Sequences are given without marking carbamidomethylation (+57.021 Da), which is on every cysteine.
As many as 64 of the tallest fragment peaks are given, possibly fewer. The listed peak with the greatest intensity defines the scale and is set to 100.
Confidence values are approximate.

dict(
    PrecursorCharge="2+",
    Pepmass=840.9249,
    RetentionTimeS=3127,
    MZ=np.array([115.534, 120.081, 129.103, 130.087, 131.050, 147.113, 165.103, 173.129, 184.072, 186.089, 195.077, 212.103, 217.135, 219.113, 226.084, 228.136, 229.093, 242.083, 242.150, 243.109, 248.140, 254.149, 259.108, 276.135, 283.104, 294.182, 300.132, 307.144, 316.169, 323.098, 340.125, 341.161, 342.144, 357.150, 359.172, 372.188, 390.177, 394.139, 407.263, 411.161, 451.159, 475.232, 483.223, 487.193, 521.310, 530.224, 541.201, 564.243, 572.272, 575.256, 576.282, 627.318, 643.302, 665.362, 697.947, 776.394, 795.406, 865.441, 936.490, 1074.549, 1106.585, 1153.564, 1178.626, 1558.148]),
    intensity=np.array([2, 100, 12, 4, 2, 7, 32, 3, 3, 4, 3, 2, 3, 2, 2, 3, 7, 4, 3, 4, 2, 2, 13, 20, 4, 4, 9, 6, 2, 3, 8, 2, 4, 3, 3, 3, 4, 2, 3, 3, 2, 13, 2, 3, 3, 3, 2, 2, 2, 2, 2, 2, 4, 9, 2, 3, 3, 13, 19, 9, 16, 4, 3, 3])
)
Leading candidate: FQNNAGLAAEGSNLFK 99%
Error: +5.1 ppm
Matched intensity: 64%
Neutral mass: 1679.835 Da
Stretches of unproven order: F1-Q2, N4-A5, G6-L7, A9-E10, G11-S12
Interpreted peaks: 147.113 = y1, 294.182 = y2, 407.263 = y3, 521.310 = y4, 665.362 = y6, 865.441 = y8, 936.490 = y9, 1106.585 = y11, 276.135 = b2, 390.177 = b3, 575.256 = b5, 129.103 = y1-H2O, 130.087 = y1-NH3, 776.394 = y7-H2O, 259.108 = b2-NH3, 487.193 = b4-NH3, 248.140 = a2, 186.089 = int. NA, 228.136 = int. NL, 229.093 = int. NN, 242.150 = int. AGL, 243.109 = int. QN, 300.132 = int. NNA, 357.150 = int. QNN, 372.188 = int. GSNL, 120.081 = F immonium

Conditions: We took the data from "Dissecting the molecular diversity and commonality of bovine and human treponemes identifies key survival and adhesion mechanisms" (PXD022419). Experimental condition: material: cell pellet. Digested with trypsin. Recorded on Q Exactive.